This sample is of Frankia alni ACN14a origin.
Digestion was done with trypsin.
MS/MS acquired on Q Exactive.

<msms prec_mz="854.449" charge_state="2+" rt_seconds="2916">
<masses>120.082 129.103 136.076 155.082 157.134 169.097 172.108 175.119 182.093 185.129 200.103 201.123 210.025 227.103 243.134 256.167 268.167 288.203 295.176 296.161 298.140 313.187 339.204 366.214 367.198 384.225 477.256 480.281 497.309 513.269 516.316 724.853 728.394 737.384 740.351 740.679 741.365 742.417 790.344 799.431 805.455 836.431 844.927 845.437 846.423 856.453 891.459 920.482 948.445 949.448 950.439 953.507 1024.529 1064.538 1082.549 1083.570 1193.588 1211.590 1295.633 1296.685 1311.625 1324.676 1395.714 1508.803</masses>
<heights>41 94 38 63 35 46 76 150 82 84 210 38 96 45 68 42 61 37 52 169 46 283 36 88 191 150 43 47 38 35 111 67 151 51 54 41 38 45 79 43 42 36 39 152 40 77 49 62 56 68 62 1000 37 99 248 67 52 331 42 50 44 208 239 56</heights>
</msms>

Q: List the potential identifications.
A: QAIALEEPGAPDEVLR (prob. 99%)

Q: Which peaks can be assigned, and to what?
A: {"PG internal": 155.082, "AI-CO internal": 157.134, "AP internal": 169.097, "a2": 172.108, "y1": 175.119, "b2-H2O": 182.093, "AI internal": 185.129, "b2": 200.103, "EP internal": 227.103, "LE internal": 243.134, "AIA internal": 256.167, "y2": 288.203, "b3-H2O": 295.176, "b3-NH3": 296.161, "b3": 313.187, "b4-H2O": 366.214, "b4-NH3": 367.198, "b4": 384.225, "y9^2": 477.256, "b5-NH3": 480.281, "b5": 497.309, "y4": 516.316, "y6": 728.394, "b7-H2O": 737.384, "y7": 799.431, "precursor-H2O^2": 845.437, "y8": 856.453, "b9-H2O": 891.459, "y9": 953.507, "y10-H2O": 1064.538, "y10": 1082.549, "y11-H2O": 1193.588, "y11": 1211.590, "y12": 1324.676, "y13": 1395.714, "y14": 1508.803}